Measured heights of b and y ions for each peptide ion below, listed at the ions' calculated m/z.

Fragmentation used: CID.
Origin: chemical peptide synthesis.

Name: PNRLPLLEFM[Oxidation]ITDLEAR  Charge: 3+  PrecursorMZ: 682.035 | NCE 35
212.103 7 b2
241.148 5 b4 2+
246.156 108 y2
289.674 17 b5 2+
302.158 1 y5 2+
346.216 35 b6 2+
352.682 7 y6 2+
368.204 56 b3
375.199 130 y3
402.758 102 b7 2+
409.224 28 y7 2+
467.279 241 b8 2+
481.288 181 b4
482.742 129 y8 2+
488.283 188 y4
540.814 234 b9 2+
556.276 420 y9 2+
578.341 17 b5
603.310 339 y5
614.331 965 b10 2+
620.798 50 y10 2+
670.873 559 b11 2+
691.425 129 b6
704.357 999 y6
721.397 205 b12 2+
733.882 9 y12 2+
778.911 233 b13 2+
782.408 204 y13 2+
804.509 243 b7
817.441 602 y7
835.453 125 b14 2+
838.950 26 y14 2+
899.974 227 b15 2+
917.001 26 y15 2+
933.552 341 b8
935.493 133 b16 2+
964.477 288 y8
974.022 25 y16 2+
1080.620 88 b9
1111.545 112 y9
1227.655 39 b10
1240.588 67 y10
1340.740 4 b11
1353.672 9 y11
1466.756 1 y12
1556.814 1 b13

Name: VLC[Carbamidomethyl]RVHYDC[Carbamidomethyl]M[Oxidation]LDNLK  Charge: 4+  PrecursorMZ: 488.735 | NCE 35
147.113 22 y1
213.160 35 b2
245.137 12 y4 2+
260.197 53 y2
265.149 2 b4 2+
301.679 34 y5 2+
310.166 7 b7 3+
348.508 7 b8 3+
373.190 10 b3
374.240 208 y3
375.197 115 y6 2+
383.213 17 b6 2+
401.851 75 b9 3+
442.194 9 y10 3+
455.212 197 y7 2+
464.745 32 b7 2+
475.216 21 y11 3+
488.558 1 b11 3+
489.267 1 y4
512.726 9 y8 2+
522.258 137 b8 2+
526.900 76 b12 3+
527.250 76 y12 3+
529.292 11 b4
594.257 19 y9 2+
602.273 999 b9 2+
602.351 999 y5
602.609 999 b14 3+
618.288 45 y14 3+
628.360 10 b5
662.787 2 y10 2+
675.791 875 b10 2+
712.321 2 y11 2+
732.333 24 b11 2+
749.386 17 y6
765.419 9 b6
789.847 7 b12 2+
790.371 6 y12 2+
846.868 28 b13 2+
870.387 1 y13 2+
926.929 1 y14 2+
928.482 2 b7
1043.509 1 b8

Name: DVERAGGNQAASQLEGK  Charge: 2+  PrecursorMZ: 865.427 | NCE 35
333.177 84 y3
344.145 12 b3
400.188 10 b8 2+
402.217 1 y8 2+
446.261 148 y4
464.218 20 b9 2+
466.246 3 y9 2+
499.736 41 b10 2+
500.246 95 b4
523.267 8 y10 2+
535.255 62 b11 2+
551.778 4 y11 2+
571.283 54 b5
574.320 58 y5
578.771 33 b12 2+
580.289 13 y12 2+
628.305 91 b6
642.800 66 b13 2+
661.352 353 y6
685.326 81 b7
693.858 329 y14 2+
699.342 97 b14 2+
732.389 209 y7
758.379 121 y15 2+
763.863 55 b15 2+
792.374 27 b16 2+
799.369 215 b8
803.426 176 y8
807.913 999 y16 2+
927.428 212 b9
931.484 54 y9
998.465 356 b10
1045.527 45 y10
1069.502 599 b11
1102.549 116 y11
1156.534 284 b12
1159.570 110 y12
1230.607 120 y13
1284.593 367 b13
1386.708 8 y14
1397.677 337 b14
1515.751 2 y15
1526.719 560 b15
1583.741 110 b16